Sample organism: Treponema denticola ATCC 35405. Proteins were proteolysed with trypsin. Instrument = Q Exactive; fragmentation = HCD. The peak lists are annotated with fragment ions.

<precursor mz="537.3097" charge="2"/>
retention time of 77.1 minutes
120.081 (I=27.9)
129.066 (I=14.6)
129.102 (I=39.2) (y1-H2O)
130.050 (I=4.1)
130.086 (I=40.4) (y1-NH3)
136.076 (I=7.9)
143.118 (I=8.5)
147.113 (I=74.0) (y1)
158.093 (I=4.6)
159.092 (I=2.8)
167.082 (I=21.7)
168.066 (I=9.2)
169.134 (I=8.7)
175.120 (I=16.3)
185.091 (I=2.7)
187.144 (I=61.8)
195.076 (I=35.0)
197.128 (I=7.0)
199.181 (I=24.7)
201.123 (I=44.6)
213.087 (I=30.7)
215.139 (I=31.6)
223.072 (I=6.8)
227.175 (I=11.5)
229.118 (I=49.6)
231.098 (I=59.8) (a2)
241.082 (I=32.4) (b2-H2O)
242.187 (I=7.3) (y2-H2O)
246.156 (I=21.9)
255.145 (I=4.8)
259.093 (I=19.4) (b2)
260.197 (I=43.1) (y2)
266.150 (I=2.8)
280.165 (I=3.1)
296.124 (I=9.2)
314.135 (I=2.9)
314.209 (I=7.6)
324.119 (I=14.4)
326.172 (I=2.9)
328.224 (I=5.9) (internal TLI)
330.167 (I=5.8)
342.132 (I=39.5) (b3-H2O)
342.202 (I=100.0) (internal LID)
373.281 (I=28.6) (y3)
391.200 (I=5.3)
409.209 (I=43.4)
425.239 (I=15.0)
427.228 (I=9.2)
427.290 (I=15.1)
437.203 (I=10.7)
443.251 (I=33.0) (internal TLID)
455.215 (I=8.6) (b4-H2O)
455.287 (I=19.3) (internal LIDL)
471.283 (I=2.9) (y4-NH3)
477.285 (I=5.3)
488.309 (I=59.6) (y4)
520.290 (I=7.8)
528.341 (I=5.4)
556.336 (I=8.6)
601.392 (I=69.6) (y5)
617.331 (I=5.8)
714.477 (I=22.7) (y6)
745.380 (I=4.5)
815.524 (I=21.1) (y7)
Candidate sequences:
1. EETLIDLIK	99%
Formula: C48H84N10O17; Calculated mass: 1072.6016 Da; Intensity explained: 53%; Bonds covered: 7 of 8; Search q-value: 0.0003; Source protein: Ankyrin repeat protein (TDE_2693, Q73J83); Species: Treponema denticola; Observed mass: 1072.605 Da; Residues whose order the peaks leave open: none